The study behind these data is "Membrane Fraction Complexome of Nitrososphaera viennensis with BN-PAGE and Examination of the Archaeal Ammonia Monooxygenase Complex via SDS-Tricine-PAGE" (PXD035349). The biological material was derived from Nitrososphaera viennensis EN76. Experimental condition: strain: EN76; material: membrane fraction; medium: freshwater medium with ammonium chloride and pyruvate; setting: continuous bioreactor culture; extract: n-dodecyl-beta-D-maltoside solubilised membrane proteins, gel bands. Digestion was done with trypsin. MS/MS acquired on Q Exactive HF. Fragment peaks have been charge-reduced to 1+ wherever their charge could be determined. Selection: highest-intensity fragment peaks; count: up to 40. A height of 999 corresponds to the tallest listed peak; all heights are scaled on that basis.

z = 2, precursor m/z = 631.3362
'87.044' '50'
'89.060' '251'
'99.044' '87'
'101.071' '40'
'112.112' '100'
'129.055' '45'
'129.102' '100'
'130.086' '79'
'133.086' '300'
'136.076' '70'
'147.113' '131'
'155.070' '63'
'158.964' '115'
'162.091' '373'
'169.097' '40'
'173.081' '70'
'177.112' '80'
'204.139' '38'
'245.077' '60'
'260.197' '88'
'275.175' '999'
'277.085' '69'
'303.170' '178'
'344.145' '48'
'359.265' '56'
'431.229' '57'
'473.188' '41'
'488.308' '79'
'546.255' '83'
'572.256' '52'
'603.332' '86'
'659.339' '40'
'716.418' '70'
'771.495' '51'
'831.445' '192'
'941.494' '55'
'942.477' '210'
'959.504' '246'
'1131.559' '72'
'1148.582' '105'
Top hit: [Delta:H(2)C(2)]-LYQDIDEVIK
Confidence: outside chance, 35%
Also possible: none of these [favoured, 65%]
Precursor neutral mass: 1260.658 Da
What each peak is: 147.113 is y1 | 260.197 is y2 | 359.265 is y3 | 488.308 is y4 | 603.332 is y5 | 716.418 is y6 | 831.445 is y7 | 959.504 is y8 | 303.170 is b2 | 431.229 is b3 | 546.255 is b4 | 659.339 is b5 | 129.102 is y1-18 | 130.086 is y1-17 | 941.494 is y8-18 | 942.477 is y8-17 | 112.112 is a1 | 275.175 is a2 | 245.077 is internal-DE | 344.145 is internal-DID | 473.188 is internal-DIDE | 101.071 is Q immonium | 136.076 is Y immonium